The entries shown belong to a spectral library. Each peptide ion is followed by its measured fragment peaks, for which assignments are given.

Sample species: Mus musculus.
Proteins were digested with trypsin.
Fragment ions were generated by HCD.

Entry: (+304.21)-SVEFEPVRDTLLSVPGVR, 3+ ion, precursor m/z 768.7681
{120.08, 8} [immonium F],
{155.08, 8} [internal-PG],
{158.09, 4} [y1-NH3],
{169.13, 4},
{175.12, 28} [y1],
{204.10, 2},
{230.17, 3},
{250.12, 4},
{254.15, 5} [internal-VPG],
{257.16, 2} [y2-NH3],
{314.18, 2} [y3-NH3],
{336.20, 3},
{368.23, 3},
{392.25, 5} [b1],
{411.24, 24} [y4-NH3],
{428.26, 16} [y4],
{451.23, 3},
{491.32, 4} [b2],
{527.33, 4} [y5],
{614.36, 10} [y6],
{620.36, 19} [b3],
{624.85, 4} [b8^2+],
{633.86, 6},
{682.36, 10} [b9^2+],
{696.40, 4} [y13-NH3^2+],
{704.92, 61} [y13^2+],
{727.45, 8} [y7],
{732.89, 3} [b10^2+],
{754.09, 4},
{758.76, 2},
{762.76, 11} [parent-H2O^3+],
{789.43, 4} [b11^2+],
{840.53, 6} [y8],
{842.97, 33} [y15^2+],
{845.97, 6} [b12^2+],
{868.48, 3} [a5],
{880.48, 7} [b13-H2O^2+],
{889.49, 21} [b13^2+],
{896.47, 35} [b5],
{907.50, 2} [y16^2+],
{925.02, 4},
{930.02, 9} [b14-H2O^2+],
{939.02, 13} [b14^2+],
{941.58, 18} [y9],
{957.03, 6} [y17^2+],
{1000.55, 4},
{1016.06, 9} [b16^2+],
{1036.56, 5},
{1056.61, 13} [y10],
{1063.07, 3},
{1063.57, 10},
{1065.59, 9} [b17^2+],
{1071.58, 17},
{1072.08, 57},
{1072.58, 100},
{1086.08, 3},
{1086.58, 5},
{1092.59, 3} [b7],
{1195.68, 4} [y11-NH3],
{1294.75, 2} [y12-NH3],
{1391.81, 11} [y13-NH3],
{1687.90, 2},
{1688.91, 3},
{1716.89, 3}
Confidence: almost certain, 99%

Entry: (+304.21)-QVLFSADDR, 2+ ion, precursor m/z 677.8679
{120.08, 5} [immonium F],
{156.08, 20},
{158.06, 3},
{158.09, 6} [y1-NH3],
{175.12, 62} [y1],
{212.10, 4},
{227.11, 6},
{230.17, 6},
{233.18, 3},
{273.12, 6} [y2-NH3],
{290.15, 100} [y2],
{305.21, 4} [cleaved tag],
{342.14, 3},
{388.15, 3} [y3-NH3],
{405.17, 2} [y3],
{405.28, 4} [a1],
{419.26, 11},
{426.20, 3},
{433.27, 26} [b1],
{459.18, 2} [y4-NH3],
{504.35, 3} [a2],
{516.31, 2},
{532.34, 21} [b2],
{563.24, 4} [y5],
{617.43, 2} [a3],
{645.43, 23} [b3],
{652.31, 4},
{653.31, 4},
{668.86, 7} [parent-H2O^2+],
{669.35, 4} [parent-NH3^2+],
{674.40, 3},
{675.40, 4},
{702.39, 9},
{710.31, 9} [y6],
{792.49, 16} [b4],
{823.39, 11} [y7],
{861.52, 2} [b5-H2O],
{879.53, 5} [b5],
{922.46, 14} [y8],
{936.44, 2},
{950.56, 3} [b6],
{1020.48, 2},
{1025.50, 2},
{1050.52, 5},
{1065.59, 47} [b7],
{1122.56, 5},
{1125.56, 7},
{1128.59, 5},
{1175.58, 3},
{1176.57, 7},
{1179.58, 2},
{1180.62, 16} [b8],
{1181.59, 5},
{1182.59, 6},
{1192.60, 21},
{1193.59, 54},
{1194.59, 62},
{1197.60, 29},
{1198.61, 34},
{1199.61, 55},
{1222.59, 2},
{1223.59, 3},
{1226.61, 3},
{1228.61, 3}
Confidence: almost certain, 99%

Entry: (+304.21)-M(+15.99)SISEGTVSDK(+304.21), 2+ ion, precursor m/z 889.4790
{230.17, 5},
{233.18, 2},
{276.22, 2},
{305.21, 3} [cleaved tag],
{388.25, 3},
{388.29, 1},
{451.32, 13} [y1],
{452.25, 3} [b1],
{475.28, 2} [b2-CH4SO],
{539.28, 2} [b2],
{560.37, 2},
{566.35, 3} [y2],
{588.37, 3} [b3-CH4SO],
{624.37, 2} [a3],
{652.37, 3} [b3],
{653.38, 9} [y3],
{675.40, 2} [b4-CH4SO],
{739.40, 1} [b4],
{752.45, 4} [y4],
{804.44, 4} [b5-CH4SO],
{835.47, 2},
{848.47, 5},
{853.49, 2} [y5],
{857.42, 1},
{857.48, 100} [parent-CH4SO^2+],
{861.46, 2} [b6-CH4SO],
{868.44, 3} [b5],
{880.47, 5} [parent-H2O^2+],
{881.97, 2},
{910.52, 8} [y6],
{962.51, 3} [b7-CH4SO],
{1026.51, 3} [b7],
{1039.56, 3} [y7],
{1043.57, 2},
{1061.58, 4} [b8-CH4SO],
{1125.58, 2} [b8],
{1126.59, 11} [y8],
{1148.61, 1} [b9-CH4SO],
{1239.68, 3} [y9],
{1263.64, 7} [b10-CH4SO],
{1326.71, 5} [y10],
{1327.63, 4} [b10],
{1334.68, 2},
{1409.75, 2},
{1481.79, 1},
{1484.79, 2},
{1534.81, 1},
{1535.80, 1},
{1539.81, 1},
{1541.82, 1},
{1548.79, 1},
{1551.83, 4},
{1552.82, 10},
{1556.83, 9},
{1559.84, 7},
{1615.83, 3},
{1616.82, 5},
{1617.81, 6},
{1620.83, 5},
{1621.83, 6}
Confidence: almost certain, 99%

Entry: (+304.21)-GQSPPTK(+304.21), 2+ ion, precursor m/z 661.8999
{157.10, 2},
{179.17, 2},
{230.17, 10},
{232.18, 4},
{233.18, 8},
{296.16, 2} [internal-PPT],
{305.21, 6} [cleaved tag],
{314.17, 1},
{362.24, 11} [b1],
{373.74, 5} [y4^2+],
{379.26, 2},
{388.29, 2},
{442.27, 2},
{451.32, 12} [y1],
{462.30, 6} [a2],
{490.30, 23} [b2],
{514.30, 1},
{517.31, 1},
{549.33, 15} [a3],
{552.37, 4} [y2],
{559.32, 6} [b3-H2O],
{568.31, 1},
{577.33, 44} [b3],
{584.34, 3},
{585.34, 6},
{586.34, 7},
{588.35, 3},
{589.35, 3},
{590.35, 4},
{612.38, 3},
{639.89, 1},
{649.42, 18} [y3],
{652.90, 5} [parent-H2O^2+],
{653.39, 2} [parent-NH3^2+],
{656.37, 2} [b4-H2O],
{672.37, 2},
{674.38, 2} [b4],
{676.38, 1},
{728.46, 2} [y4-H2O],
{745.47, 1},
{746.43, 2},
{746.47, 100} [y4],
{815.49, 1} [y5-H2O],
{833.51, 20} [y5],
{872.48, 5} [b6],
{890.49, 3},
{944.54, 2} [y6-NH3],
{961.57, 2} [y6],
{1002.52, 2},
{1018.59, 7},
{1089.63, 1},
{1090.62, 5},
{1091.62, 5},
{1093.63, 6},
{1132.64, 1},
{1143.65, 4},
{1144.64, 5},
{1147.65, 3},
{1148.65, 3},
{1160.67, 16},
{1161.66, 39},
{1162.66, 51},
{1162.77, 1},
{1165.67, 24}
Confidence: almost certain, 99%

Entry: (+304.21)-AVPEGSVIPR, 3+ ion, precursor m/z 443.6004
{120.08, 6},
{136.08, 51},
{139.05, 9},
{165.05, 5},
{168.11, 7},
{175.12, 15} [y1],
{182.08, 8},
{199.11, 18} [internal-PE-CO],
{220.64, 8},
{223.16, 10},
{226.12, 6},
{227.10, 15} [internal-PE],
{230.17, 8},
{233.18, 6},
{251.15, 12},
{255.15, 13} [y2-NH3],
{272.17, 22} [y2],
{274.69, 7},
{284.12, 5} [internal-PEG],
{305.21, 73} [cleaved tag],
{335.70, 6},
{348.26, 9} [a1],
{369.22, 14},
{370.20, 6},
{376.25, 67} [b1],
{385.26, 16} [y3],
{388.29, 30},
{392.25, 8},
{397.21, 9},
{404.28, 6},
{418.30, 7},
{418.74, 6} [y8-H2O^2+],
{427.74, 10} [y8^2+],
{447.33, 10} [a2],
{451.32, 57},
{453.25, 6},
{461.31, 6},
{468.28, 16},
{474.32, 17},
{475.32, 100} [b2],
{482.31, 8},
{484.32, 14} [y4],
{508.29, 14},
{522.28, 29},
{548.37, 6},
{555.31, 5},
{562.35, 6},
{571.36, 10} [y5],
{573.39, 7},
{578.83, 6},
{579.33, 9},
{597.34, 5},
{610.37, 8} [y6-H2O],
{614.34, 6},
{614.85, 9},
{628.38, 56} [y6],
{656.36, 9},
{701.42, 5} [b4],
{739.41, 16} [y7-H2O],
{757.42, 31} [y7],
{793.42, 8},
{848.44, 7},
{854.48, 7} [y8],
{906.50, 14}
Confidence: almost certain, 99%